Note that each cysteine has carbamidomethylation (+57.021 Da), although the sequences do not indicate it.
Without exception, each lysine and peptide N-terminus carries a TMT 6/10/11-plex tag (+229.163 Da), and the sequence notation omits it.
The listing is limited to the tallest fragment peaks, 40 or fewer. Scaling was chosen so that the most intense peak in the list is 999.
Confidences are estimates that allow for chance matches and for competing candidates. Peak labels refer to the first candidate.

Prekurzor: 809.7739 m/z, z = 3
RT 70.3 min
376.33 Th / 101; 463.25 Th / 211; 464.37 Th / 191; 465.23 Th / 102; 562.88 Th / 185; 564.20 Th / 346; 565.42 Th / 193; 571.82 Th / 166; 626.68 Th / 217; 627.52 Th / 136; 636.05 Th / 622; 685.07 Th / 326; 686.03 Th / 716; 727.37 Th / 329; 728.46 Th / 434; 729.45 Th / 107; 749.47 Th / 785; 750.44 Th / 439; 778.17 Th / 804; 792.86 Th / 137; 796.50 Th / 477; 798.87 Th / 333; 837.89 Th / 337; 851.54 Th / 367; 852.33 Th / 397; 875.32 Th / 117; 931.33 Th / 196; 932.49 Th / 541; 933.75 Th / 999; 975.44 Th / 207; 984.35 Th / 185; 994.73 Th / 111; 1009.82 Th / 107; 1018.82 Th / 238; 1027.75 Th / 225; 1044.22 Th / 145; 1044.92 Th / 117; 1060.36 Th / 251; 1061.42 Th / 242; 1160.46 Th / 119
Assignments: 376.33 (y(1) +K), 463.25 (y(2) +S), 564.20 (y(3) +T), 727.37 (y(4) +Y), 931.33 (y(6) +GF), 685.07 (b(10)++), 932.49 (b(14)++), 852.33 (b(5)-H2O)
Rank 1: DHIFQGLTQVQGFYTSK
Chance of being right: 0.90
Mods: only the fixed ones; Formula: C106[13C]8H173N25[15N]2O31; Calculated monoisotopic mass: 2426.3000 Da; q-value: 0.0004; Protein match: Dihydropyrimidine dehydrogenase [NADP(+)] (Dpyd, Q8CHR6); Protein's organism: Mus musculus; Measured neutral mass: 2426.300 Da; Order not fixed by the main ion series: D1-V10, G12-F13

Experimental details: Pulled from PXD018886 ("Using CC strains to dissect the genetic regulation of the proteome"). The biological source of the sample is Mus musculus. Sample conditions: material: liver; strain: Collaborative Cross inbred strains (mixed); mixed: 10 Collaborative Cross mice of both sexes plus pooled reference channel. The proteins underwent trypsin digestion. Which instrument and fragmentation? Orbitrap Fusion Lumos and CID. Fragment masses are of low resolution, good to about 0.5 m/z.